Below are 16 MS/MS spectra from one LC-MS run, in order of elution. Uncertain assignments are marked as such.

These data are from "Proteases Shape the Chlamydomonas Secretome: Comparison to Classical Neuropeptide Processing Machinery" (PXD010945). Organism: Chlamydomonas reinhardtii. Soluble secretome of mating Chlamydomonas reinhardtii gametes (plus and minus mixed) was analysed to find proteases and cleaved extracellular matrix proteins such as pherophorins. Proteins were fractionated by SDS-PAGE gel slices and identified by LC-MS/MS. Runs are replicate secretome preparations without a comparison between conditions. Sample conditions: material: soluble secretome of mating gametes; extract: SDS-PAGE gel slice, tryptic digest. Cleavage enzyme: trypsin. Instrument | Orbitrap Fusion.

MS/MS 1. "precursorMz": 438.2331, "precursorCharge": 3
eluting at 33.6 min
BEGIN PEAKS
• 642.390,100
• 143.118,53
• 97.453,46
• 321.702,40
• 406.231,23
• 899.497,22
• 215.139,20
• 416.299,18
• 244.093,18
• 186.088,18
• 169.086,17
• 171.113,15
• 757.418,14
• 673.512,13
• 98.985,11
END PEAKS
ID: VANEAADPELRK
Est. probability: 0.90
Next best: n/a
Peak identities: 143.118 a2, 171.113 b2, 186.088 int(AN), 244.093 int(NE), 321.702 y5++, 416.299 y3, 642.390 y5, 757.418 y6, 899.497 y8

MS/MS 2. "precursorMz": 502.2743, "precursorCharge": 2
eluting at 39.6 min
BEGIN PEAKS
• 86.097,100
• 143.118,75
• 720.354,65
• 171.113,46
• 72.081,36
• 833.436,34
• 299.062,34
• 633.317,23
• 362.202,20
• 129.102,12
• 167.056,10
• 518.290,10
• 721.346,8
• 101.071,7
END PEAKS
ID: AVISDGVSGAK
Est. probability: 0.99
Next best: n/a
Peak identities: 72.081 imm. V, 86.097 imm. L/I, 129.102 y1-H2O, 143.118 a2, 171.113 b2, 362.202 y4, 518.290 y6, 633.317 y7, 720.354 y8, 833.436 y9

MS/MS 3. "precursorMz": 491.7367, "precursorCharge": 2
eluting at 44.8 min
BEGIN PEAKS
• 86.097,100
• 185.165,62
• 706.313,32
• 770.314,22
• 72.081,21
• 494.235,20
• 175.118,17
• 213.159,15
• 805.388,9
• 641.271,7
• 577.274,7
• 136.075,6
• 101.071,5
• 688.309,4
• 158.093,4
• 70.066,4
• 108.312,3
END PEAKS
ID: IVEM[Oxidation]GFDR
Est. probability: 0.99
Next best: n/a
Peak identities: 72.081 imm. V, 86.097 imm. L/I, 158.093 y1-NH3, 175.118 y1, 185.165 a2, 213.159 b2, 494.235 y4, 577.274 y5-CH4SO, 641.271 y5, 706.313 y6-CH4SO, 770.314 y6, 805.388 y7-CH4SO

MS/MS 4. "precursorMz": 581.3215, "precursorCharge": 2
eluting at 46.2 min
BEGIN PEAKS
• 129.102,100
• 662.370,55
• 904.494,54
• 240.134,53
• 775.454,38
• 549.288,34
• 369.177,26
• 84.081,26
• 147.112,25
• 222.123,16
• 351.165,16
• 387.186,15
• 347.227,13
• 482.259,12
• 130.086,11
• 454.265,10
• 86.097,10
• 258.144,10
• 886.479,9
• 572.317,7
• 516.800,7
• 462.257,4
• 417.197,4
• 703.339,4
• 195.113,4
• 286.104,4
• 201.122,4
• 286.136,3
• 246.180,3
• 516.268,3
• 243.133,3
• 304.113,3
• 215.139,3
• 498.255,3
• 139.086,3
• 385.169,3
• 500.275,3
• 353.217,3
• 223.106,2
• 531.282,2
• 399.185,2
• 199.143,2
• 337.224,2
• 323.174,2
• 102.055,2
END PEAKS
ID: EKEILSDTVK
Est. probability: 0.99
Next best: n/a
Peak identities: 84.081 imm. K-NH3, 86.097 imm. L/I, 102.055 a1, 129.102 y1-H2O, 130.086 y1-NH3, 147.112 y1, 201.122 int(LS), 215.139 int(EI-CO), 240.134 b2-H2O, 243.133 int(EI), 246.180 y2, 258.144 b2, 286.104 int(SDT-H2O), 304.113 int(SDT), 323.174 y6-NH3++, 347.227 y3, 369.177 b3-H2O, 387.186 b3, 417.197 int(LSDT), 462.257 y4, 482.259 b4-H2O, 500.275 b4, 516.800 y9++, 531.282 y5-H2O, 549.288 y5, 572.317 parent-H2O++, 662.370 y6, 775.454 y7, 886.479 y8-H2O, 904.494 y8

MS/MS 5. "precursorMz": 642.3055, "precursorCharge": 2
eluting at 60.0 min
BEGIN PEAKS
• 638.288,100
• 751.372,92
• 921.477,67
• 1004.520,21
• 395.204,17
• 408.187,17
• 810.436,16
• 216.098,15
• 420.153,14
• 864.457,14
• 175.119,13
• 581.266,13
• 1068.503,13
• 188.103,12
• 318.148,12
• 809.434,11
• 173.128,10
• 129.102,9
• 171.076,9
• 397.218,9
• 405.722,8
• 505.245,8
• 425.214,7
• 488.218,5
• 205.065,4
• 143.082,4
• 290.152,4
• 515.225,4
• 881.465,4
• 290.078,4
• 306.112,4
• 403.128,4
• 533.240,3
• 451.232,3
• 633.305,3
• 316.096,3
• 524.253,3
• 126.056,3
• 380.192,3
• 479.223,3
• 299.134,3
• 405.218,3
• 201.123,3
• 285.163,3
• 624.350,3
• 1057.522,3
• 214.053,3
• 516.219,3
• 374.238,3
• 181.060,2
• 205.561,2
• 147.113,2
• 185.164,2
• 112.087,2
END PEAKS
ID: NTM[Oxidation]GLIGGEGYR
Est. probability: 0.99
Next best: n/a
Peak identities: 112.087 imm. R-NH3, 175.119 y1, 188.103 a2, 205.065 int(M[Oxidation]G), 216.098 b2, 299.134 b3-CH4SO, 306.112 int(TM[Oxidation]G), 318.148 int(M[Oxidation]GL), 395.204 y3, 403.128 b4-NH3, 420.153 b4, 505.245 a5, 515.225 b5-H2O, 533.240 b5, 581.266 y5, 633.305 parent-H2O++, 638.288 y6, 751.372 y7, 864.457 y8, 921.477 y9, 1004.520 y10-CH4SO, 1068.503 y10

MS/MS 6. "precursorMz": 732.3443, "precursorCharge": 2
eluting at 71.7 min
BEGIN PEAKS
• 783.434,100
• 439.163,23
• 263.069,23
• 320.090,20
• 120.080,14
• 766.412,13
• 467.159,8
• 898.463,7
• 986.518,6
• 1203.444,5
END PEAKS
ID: M[Oxidation]DGFVDPPNTNLK
Est. probability: 0.90
Next best: n/a
Peak identities: 120.080 imm. F, 263.069 b2, 320.090 b3, 439.163 a4, 467.159 b4, 766.412 y7-NH3, 783.434 y7, 898.463 y8

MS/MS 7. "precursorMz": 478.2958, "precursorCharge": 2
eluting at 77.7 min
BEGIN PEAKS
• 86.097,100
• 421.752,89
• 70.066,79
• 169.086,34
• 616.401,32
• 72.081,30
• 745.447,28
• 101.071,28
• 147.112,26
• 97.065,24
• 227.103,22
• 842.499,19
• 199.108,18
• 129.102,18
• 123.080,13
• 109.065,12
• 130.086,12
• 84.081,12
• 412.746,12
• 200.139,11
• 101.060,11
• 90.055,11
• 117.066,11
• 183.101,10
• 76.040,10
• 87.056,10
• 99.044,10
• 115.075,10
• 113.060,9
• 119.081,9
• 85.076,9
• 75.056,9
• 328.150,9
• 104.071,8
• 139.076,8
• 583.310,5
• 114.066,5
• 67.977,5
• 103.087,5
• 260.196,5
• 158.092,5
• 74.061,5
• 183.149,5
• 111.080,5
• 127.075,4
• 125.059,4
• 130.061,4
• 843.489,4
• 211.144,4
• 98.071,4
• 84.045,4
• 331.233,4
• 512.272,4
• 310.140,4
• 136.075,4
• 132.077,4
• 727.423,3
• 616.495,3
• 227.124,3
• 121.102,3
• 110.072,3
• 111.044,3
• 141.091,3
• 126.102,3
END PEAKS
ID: IPETLAALK
Est. probability: 0.99
Next best: n/a
Peak identities: 70.066 imm. P, 74.061 imm. T, 84.045 imm. E-H2O, 84.081 imm. K-NH3, 86.097 imm. L/I, 129.102 y1-H2O, 130.086 y1-NH3, 147.112 y1, 183.149 a2, 199.108 int(PE-CO), 211.144 b2, 227.103 int(PE), 260.196 y2, 310.140 int(PET-H2O), 328.150 int(PET), 331.233 y3, 412.746 y8-H2O++, 421.752 y8++, 512.272 int(PETLA), 583.310 int(PETLAA), 616.401 y6, 745.447 y7, 842.499 y8

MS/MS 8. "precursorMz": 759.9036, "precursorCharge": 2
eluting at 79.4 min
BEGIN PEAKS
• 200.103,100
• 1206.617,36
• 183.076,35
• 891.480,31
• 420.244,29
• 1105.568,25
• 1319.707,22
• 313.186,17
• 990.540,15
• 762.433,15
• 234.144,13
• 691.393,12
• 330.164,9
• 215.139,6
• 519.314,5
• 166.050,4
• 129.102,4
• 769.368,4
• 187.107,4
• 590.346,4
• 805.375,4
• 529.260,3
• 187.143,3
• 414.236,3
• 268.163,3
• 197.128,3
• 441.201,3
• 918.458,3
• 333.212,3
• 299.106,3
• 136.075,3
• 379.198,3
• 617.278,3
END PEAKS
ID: AQLTDVEATAVSVSK
Est. probability: 0.99
Next best: n/a
Peak identities: 129.102 y1-H2O, 183.076 b2-NH3, 187.107 int(VS), 187.143 int(LT-CO), 197.128 int(LT-H2O), 200.103 b2, 215.139 int(LT), 234.144 y2, 313.186 b3, 330.164 int(LTD), 333.212 y3, 414.236 b4, 420.244 y4, 519.314 y5, 529.260 b5, 590.346 y6, 691.393 y7, 762.433 y8, 891.480 y9, 990.540 y10, 1105.568 y11, 1206.617 y12, 1319.707 y13

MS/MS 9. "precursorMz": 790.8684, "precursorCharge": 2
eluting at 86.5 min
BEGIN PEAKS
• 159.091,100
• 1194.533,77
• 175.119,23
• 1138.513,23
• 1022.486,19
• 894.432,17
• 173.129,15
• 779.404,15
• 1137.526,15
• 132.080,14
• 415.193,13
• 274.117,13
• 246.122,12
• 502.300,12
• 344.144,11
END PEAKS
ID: ISWGDQDNYEVVR
Est. probability: 0.99
Next best: n/a
Peak identities: 159.091 imm. W, 173.129 a2, 175.119 y1, 246.122 int(SW-CO), 274.117 int(SW), 502.300 y4, 779.404 y6, 894.432 y7, 1022.486 y8, 1137.526 y9, 1194.533 y10

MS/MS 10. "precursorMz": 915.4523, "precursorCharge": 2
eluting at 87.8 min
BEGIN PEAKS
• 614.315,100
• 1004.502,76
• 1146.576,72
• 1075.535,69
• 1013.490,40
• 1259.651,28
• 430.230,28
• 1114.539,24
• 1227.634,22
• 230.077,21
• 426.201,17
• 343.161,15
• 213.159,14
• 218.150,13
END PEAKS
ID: VGADLM[Oxidation]LTGLNDPSPDAK
Est. probability: 0.90
Next best: n/a
Peak identities: 218.150 y2, 230.077 int(ND), 343.161 b4, 430.230 y4, 614.315 y6, 1013.490 y10, 1114.539 y11

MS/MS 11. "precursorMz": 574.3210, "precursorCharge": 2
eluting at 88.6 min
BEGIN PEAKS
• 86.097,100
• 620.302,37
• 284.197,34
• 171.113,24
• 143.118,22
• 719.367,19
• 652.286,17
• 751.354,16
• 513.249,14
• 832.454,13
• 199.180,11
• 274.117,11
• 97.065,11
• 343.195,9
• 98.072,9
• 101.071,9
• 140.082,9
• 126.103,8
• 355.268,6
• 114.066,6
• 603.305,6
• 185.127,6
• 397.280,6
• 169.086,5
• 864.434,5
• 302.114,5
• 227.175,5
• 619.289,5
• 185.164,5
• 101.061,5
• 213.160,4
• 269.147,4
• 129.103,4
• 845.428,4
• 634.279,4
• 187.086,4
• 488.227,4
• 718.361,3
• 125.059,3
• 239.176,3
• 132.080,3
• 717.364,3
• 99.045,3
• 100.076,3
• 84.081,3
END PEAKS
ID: VALLEQSLM[Oxidation]K
Est. probability: 0.80
Next best: anything else, 0.20
Peak identities: 84.081 imm. K-NH3, 86.097 imm. L/I, 101.071 imm. Q, 129.103 y1-H2O, 143.118 a2, 171.113 b2, 185.127 int(AL), 199.180 int(LL-CO), 227.175 int(LL), 284.197 b3, 397.280 b4, 751.354 y6, 864.434 y7

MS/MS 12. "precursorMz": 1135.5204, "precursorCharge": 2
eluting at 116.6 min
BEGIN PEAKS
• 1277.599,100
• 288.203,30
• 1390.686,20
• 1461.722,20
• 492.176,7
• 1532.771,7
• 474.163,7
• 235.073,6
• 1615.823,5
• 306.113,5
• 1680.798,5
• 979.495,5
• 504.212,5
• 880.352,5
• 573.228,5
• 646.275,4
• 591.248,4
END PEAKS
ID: SM[Oxidation]AADVM[Oxidation]AALPSDEEVFADLR
Est. probability: 0.90
Next best: n/a
Peak identities: 235.073 b2, 288.203 y2, 306.113 b3, 474.163 b5-H2O, 492.176 b5, 573.228 b6-H2O, 591.248 b6, 880.352 b9, 1277.599 y11, 1390.686 y12, 1461.722 y13, 1532.771 y14

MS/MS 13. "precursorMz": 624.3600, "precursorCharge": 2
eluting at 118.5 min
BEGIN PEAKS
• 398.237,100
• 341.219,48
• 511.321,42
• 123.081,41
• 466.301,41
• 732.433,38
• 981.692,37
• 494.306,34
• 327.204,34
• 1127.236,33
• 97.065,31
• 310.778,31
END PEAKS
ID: VVGAALATYVQR
Est. probability: 0.80
Next best: anything else, 0.20
Peak identities: 327.204 b4, 398.237 b5, 511.321 b6

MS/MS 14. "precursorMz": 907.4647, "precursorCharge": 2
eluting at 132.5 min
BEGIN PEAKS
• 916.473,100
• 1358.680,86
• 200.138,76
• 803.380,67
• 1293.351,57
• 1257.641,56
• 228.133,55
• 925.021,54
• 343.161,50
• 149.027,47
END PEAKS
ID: NIDLTNQVLEAVEEAR
Est. probability: 0.90
Next best: n/a
Peak identities: 200.138 a2, 228.133 b2, 343.161 b3, 803.380 y7, 916.473 y8, 1257.641 y11, 1358.680 y12

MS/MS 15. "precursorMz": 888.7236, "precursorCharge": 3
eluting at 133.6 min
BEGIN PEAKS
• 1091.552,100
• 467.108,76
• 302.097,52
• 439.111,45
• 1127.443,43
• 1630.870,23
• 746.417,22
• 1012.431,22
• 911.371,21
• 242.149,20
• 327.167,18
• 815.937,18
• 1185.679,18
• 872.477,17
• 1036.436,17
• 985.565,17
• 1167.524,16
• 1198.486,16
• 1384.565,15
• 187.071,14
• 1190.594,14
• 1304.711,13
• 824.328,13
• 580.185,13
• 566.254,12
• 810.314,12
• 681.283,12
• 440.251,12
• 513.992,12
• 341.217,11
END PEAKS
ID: AAEIM[Oxidation]EYTELLDAADTTEDEFDR
Est. probability: 0.90
Next best: n/a
Peak identities: 566.254 y4, 681.283 y5, 810.314 y6, 911.371 y7, 1012.431 y8, 1036.436 b9-H2O, 1127.443 y9, 1167.524 b10, 1198.486 y10, 1384.565 y12

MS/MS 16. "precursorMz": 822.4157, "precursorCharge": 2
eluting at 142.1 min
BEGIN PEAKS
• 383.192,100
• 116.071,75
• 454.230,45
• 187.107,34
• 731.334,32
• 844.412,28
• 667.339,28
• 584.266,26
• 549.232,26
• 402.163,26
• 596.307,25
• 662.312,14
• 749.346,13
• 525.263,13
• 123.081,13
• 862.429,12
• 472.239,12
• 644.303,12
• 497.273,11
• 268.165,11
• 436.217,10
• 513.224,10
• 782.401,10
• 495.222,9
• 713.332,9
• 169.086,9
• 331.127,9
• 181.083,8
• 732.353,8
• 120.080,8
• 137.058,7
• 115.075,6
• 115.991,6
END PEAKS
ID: DASGAFLSIPGLDAAAAP
Est. probability: 0.90
Next best: n/a
Peak identities: 116.071 y1, 120.080 imm. F, 187.107 y2, 268.165 int(IPG), 331.127 b4, 383.192 int(PGLD), 402.163 b5, 454.230 int(PGLDA), 549.232 b6, 644.303 b7-H2O, 662.312 b7, 667.339 y8-H2O, 731.334 b8-H2O, 749.346 b8, 782.401 y9, 844.412 b9-H2O, 862.429 b9